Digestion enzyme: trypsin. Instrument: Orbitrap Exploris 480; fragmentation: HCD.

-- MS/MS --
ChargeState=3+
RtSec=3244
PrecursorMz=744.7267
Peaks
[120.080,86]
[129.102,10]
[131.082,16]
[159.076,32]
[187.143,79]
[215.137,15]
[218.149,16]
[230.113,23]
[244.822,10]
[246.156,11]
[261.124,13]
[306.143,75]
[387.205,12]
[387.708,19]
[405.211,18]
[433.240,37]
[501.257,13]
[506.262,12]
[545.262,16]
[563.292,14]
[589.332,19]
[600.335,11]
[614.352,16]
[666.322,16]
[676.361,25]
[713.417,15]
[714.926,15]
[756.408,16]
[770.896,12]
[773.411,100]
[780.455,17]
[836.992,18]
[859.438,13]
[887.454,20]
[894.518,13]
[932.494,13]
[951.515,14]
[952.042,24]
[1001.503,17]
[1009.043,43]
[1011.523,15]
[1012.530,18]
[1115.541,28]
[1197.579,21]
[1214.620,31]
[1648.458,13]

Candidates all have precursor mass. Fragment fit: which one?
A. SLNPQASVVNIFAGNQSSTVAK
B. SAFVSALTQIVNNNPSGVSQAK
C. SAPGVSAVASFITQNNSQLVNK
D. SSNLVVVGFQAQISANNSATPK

Answer: B (SAFVSALTQIVNNNPSGVSQAK).

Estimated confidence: 0.99
Annotation:
120.080 immonium F
129.102 y1-H2O
131.082 a2
159.076 b2
187.143 internal LT-CO
215.137 internal LT
218.149 y2
230.113 internal TQ
306.143 b3
387.205 y8²⁺
405.211 b4
433.240 y4
501.257 y10²⁺
545.262 b6-H2O
563.292 b6
589.332 y6
676.361 b7
773.411 y8
887.454 y9
1001.503 y10
1115.541 y11
1197.579 y12-NH3
1214.620 y12